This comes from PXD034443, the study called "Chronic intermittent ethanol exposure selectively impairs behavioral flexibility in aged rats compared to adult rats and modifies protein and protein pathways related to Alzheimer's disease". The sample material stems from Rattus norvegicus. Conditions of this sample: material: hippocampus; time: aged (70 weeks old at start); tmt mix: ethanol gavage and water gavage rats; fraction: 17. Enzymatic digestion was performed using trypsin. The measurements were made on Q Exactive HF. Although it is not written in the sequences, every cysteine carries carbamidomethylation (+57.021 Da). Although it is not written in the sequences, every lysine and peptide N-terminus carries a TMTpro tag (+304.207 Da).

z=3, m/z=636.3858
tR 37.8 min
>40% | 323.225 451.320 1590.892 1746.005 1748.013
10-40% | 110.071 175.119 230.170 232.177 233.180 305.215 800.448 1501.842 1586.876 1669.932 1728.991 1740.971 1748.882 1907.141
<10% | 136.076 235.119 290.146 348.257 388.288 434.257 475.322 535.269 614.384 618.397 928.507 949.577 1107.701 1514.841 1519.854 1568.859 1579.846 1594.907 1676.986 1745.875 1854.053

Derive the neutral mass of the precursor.
1906.136 Da = 3 × (m/z − 1.00728).

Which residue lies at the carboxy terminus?
Lysine, i.e. K.

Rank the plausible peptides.
EKIQGEYK
Match probability: 99%

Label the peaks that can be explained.
451.320: y1; 614.384: y2; 800.448: y4; 928.507: y5; 434.257: b1; 1107.701: b4; 1907.141: precursor; 136.076: imm Y; 305.215: tag ion

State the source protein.
ATP-dependent RNA helicase A (Dhx9, A0A8I6ABZ7), residues 195 to 202.